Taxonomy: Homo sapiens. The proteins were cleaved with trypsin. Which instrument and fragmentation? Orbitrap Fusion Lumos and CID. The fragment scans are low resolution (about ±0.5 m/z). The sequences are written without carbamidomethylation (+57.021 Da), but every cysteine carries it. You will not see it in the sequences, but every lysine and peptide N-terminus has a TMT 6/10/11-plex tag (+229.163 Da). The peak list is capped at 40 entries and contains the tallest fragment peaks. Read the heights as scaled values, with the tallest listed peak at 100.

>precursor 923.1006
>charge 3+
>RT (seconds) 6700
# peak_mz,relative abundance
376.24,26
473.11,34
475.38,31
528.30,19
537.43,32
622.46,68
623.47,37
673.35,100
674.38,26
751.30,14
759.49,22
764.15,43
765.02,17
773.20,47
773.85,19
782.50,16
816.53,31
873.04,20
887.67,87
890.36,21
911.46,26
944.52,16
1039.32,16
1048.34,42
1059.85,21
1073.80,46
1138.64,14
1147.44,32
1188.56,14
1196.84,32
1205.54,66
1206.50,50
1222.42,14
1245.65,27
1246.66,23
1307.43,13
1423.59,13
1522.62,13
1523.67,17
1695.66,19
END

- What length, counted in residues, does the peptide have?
  Peptide length = 21 residues.

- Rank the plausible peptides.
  {"VGTGEPCCDW(+31.99)VGDEGAGHFVK": "very likely"}

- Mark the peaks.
  y1	376.24
y7++	473.11
y2	475.38
y8++	537.43
y3	622.46
b5	673.35
b5 isotope	674.38
y4	759.49
y5	816.53
y6	887.67
y7	944.52
y16++	1048.34
b18++ or y8	1073.80
b19++	1147.44
y9	1188.56
b20++	1196.84
b9	1205.54
b9 isotope	1206.50
y10	1245.65
y10 isotope	1246.66
b10	1423.59
b11	1522.62

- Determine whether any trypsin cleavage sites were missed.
  Zero.

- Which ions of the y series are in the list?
  y1, y2, y3, y4, y5, y6, y7, y8, y9, y10 and y16.